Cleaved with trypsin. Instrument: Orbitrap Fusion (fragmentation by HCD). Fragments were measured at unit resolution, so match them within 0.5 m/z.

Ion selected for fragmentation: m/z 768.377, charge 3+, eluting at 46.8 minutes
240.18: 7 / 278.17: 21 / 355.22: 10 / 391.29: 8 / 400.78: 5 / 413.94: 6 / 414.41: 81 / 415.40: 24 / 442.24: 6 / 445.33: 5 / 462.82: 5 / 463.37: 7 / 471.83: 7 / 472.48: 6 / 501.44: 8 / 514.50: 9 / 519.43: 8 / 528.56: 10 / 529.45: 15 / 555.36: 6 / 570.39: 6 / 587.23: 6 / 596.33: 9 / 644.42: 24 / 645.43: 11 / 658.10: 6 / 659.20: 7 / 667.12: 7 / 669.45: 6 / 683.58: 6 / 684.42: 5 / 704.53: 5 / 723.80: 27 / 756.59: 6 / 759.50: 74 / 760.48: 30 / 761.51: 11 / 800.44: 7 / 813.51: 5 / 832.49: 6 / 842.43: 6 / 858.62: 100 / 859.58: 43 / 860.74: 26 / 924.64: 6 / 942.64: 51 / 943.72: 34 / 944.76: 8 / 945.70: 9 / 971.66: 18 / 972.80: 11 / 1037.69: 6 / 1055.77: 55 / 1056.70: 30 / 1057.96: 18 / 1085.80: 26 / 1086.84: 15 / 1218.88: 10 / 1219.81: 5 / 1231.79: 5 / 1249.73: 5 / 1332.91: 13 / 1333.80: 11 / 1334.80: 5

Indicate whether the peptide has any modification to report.
No reportable modification.

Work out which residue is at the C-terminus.
R, arginine.

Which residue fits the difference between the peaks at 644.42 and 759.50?
Gap: 115.08 | Match: aspartate (D) | Residue mass: 115.03

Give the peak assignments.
{"y4": 414.41, "y5": 529.45, "y6": 644.42, "y7": 759.50, "y8": 858.62, "y9": 971.66, "y10": 1085.80, "b5": 501.44, "b7": 669.45, "b8": 756.59, "b9": 813.51, "b10": 942.64, "b10++": 471.83, "b11": 1055.77, "b11++": 528.56, "b12": 1218.88, "b13": 1332.91, "b13++": 667.12, "b14++": 723.80, "b18++": 945.70, "y11-NH3": 1231.79, "b10-H2O": 924.64, "b11-H2O": 1037.69, "b11-H2O++": 519.43, "b13-H2O++": 658.10, "y4 isotope": 415.40, "y6 isotope": 645.43, "y7 isotope": 760.48, "y8 isotope": 859.58, "b10 isotope": 943.72, "y9 isotope": 972.80, "b11 isotope": 1056.70, "y10 isotope": 1086.84, "b12 isotope": 1219.81, "b13 isotope": 1333.80}

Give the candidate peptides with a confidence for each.
1. AATEKPASGEIYNIVDDDPAAR | 99%

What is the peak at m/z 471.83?
Ion b10++ is the peak at m/z 471.83: the first 10 residues (AATEKPASGE), charge 2+.

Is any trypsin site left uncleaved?
Missed cleavages: none.

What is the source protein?
At1g19690 (At1g19690, Q147R9), residues 256 to 277 (not unique: other genes encoding it, 3).